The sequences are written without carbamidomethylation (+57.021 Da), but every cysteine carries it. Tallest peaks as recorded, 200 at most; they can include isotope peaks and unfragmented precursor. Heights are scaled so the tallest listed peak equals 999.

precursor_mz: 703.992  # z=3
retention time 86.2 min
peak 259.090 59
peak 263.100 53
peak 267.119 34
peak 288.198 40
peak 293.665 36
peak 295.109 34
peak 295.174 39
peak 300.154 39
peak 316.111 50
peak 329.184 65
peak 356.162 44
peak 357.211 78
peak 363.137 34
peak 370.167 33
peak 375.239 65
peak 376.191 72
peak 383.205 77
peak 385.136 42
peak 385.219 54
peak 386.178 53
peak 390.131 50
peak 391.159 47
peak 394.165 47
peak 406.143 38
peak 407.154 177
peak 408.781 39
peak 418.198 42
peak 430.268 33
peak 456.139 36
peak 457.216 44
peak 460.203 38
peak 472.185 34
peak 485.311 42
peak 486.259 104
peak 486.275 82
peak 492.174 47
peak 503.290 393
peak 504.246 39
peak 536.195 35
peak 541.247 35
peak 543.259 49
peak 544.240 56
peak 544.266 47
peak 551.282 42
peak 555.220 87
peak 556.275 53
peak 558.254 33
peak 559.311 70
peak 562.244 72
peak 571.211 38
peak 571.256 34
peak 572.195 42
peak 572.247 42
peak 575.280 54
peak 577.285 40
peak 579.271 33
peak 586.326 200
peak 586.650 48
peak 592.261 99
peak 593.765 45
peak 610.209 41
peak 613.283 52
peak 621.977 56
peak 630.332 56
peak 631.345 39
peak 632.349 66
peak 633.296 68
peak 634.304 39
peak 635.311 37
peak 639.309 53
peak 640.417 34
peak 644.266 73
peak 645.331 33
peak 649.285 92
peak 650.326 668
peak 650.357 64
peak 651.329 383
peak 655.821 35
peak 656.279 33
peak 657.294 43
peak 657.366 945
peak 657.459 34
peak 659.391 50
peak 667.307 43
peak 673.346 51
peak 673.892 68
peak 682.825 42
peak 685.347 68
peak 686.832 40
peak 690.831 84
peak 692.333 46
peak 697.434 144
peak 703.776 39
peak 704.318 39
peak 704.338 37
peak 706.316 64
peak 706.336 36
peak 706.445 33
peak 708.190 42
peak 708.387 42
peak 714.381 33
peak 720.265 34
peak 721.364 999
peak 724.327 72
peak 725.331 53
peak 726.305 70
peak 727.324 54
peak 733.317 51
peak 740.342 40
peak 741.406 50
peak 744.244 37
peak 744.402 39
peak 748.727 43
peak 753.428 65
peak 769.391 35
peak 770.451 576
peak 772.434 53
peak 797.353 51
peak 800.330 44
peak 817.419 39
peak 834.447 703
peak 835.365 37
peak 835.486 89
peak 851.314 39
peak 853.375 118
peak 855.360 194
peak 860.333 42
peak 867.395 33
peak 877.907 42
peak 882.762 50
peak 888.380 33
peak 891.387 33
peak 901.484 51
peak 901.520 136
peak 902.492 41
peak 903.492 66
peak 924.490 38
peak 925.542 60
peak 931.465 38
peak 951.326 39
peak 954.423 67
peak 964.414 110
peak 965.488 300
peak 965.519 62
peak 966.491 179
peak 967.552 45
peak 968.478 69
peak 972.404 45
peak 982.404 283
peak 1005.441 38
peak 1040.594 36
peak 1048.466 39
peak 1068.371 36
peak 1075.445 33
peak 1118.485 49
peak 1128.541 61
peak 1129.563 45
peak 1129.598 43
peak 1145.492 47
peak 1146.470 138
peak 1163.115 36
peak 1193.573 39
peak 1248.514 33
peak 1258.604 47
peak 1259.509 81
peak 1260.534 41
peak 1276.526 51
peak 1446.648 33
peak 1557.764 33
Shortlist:
1) YQDFLGEEYMIAM(+15.99)QSLR (prob. 99%)
Modified residues: oxidation on M13
Monoisotopic mass: 2108.9547 Da
Bonds covered: 12 of 16
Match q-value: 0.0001
Observed mass: 2108.954 Da
Residues the ladder does not order: Y1-D3, F4-L5, L16-R17
Peaks accounted for: EE internal = 259.09 | DF internal = 263.10 | y2 = 288.20 | YM internal = 295.11 | LGE internal = 300.15 | GEE internal = 316.11 | QSL internal = 329.18 | y3 = 375.24 | b3-NH3 = 390.13 | QDF internal = 391.16 | b3 = 407.15 | y4-NH3 = 486.28 | y4 = 503.29 | QDFL internal = 504.25 | y9-NH3^2 = 556.28 | y5-CH4SO = 586.33 | y5-NH3 = 633.30 | y5-NH3+i = 634.30 | a5 = 639.31 | b5-H2O = 649.29 | y5 = 650.33 | y5+i = 651.33 | y6-CH4SO = 657.37 | b5 = 667.31 | b6-H2O = 706.32 | y6 = 721.36 | b6 = 724.33 | b6+i = 725.33 | y7-CH4SO = 770.45 | y7-NH3 = 817.42 | y7 = 834.45 | b7-H2O = 835.37 | b7 = 853.38 | y8-CH4SO = 901.48 | y8-CH4SO+i = 902.49 | a8 = 954.42 | b8-H2O = 964.41 | y8 = 965.49 | y8+i = 966.49 | b8 = 982.40 | y9 = 1128.54 | b9 = 1145.49 | a10 = 1248.51 | b10-NH3 = 1259.51 | b10 = 1276.53

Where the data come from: The digestion used trypsin. Mass spectrometer used: timsTOF Pro.